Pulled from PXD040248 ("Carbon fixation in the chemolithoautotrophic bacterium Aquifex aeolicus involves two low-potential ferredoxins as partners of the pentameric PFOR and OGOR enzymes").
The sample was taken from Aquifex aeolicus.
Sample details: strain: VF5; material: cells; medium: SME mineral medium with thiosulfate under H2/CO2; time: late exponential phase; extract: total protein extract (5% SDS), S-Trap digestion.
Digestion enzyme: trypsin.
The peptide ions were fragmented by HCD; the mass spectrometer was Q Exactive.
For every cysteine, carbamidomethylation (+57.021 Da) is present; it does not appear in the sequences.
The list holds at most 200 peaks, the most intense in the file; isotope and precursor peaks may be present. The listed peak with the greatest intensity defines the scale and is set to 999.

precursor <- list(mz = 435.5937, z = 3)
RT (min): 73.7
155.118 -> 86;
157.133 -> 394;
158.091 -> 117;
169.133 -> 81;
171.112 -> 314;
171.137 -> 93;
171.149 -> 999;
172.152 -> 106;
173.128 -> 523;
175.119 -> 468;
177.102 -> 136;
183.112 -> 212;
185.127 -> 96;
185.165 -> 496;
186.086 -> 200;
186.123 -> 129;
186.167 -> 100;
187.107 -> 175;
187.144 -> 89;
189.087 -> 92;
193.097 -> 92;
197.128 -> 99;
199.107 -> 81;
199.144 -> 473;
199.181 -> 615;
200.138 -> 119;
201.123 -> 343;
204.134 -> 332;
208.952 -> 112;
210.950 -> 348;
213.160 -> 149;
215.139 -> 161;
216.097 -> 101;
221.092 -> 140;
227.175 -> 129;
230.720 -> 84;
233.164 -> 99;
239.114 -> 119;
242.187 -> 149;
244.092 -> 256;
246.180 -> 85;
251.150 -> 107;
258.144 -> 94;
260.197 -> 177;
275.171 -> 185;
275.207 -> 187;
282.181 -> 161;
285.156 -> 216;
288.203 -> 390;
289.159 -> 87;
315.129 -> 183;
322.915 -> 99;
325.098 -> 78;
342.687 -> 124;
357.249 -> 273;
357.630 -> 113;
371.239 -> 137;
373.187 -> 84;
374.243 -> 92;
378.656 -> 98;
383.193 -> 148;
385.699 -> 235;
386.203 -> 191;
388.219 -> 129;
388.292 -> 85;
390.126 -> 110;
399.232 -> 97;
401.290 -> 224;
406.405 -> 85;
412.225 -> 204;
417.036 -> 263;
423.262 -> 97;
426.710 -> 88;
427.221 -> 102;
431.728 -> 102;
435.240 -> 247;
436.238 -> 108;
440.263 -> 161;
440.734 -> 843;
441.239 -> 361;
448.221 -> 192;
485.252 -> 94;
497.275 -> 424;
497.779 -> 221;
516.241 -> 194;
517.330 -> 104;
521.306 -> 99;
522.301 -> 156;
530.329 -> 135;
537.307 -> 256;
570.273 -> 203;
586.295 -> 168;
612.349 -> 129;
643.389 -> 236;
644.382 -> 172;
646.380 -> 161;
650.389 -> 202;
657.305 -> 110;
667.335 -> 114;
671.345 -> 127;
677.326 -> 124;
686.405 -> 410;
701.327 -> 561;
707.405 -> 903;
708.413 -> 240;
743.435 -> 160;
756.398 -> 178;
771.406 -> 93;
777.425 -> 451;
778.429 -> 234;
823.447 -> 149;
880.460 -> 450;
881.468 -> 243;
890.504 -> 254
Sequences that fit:
* VVLLGPNHTGLGK, probability 0.99
Mods: none
Elemental formula: C59H101N17O16
Calculated mass: 1303.7612 Da
Intensity explained: 23%
Bond coverage: 7 of 12
Protein match: MEMO1 family protein aq_890 (aq_890, O67039)
Taxon: Aquifex aeolicus
Residues the ladder does not order: P6-N7, H8-T9, G10-L11, G12-K13
Marked peaks: 171.149 is a2 | 440.734 is y9++ | 199.144 is b2 | 880.460 is y9 | 497.275 is y10++ | 441.239 is y9++ iso1 | 204.134 is y2 | 881.468 is y9 iso1 | 497.779 is y10++ iso1 | 412.225 is y8++ | 187.107 is y2-NH3 | 823.447 is y8 | 612.349 is y6 | 186.123 is y2-H2O | 172.152 is a2 iso1 | 431.728 is y9-H2O++ | 374.243 is y4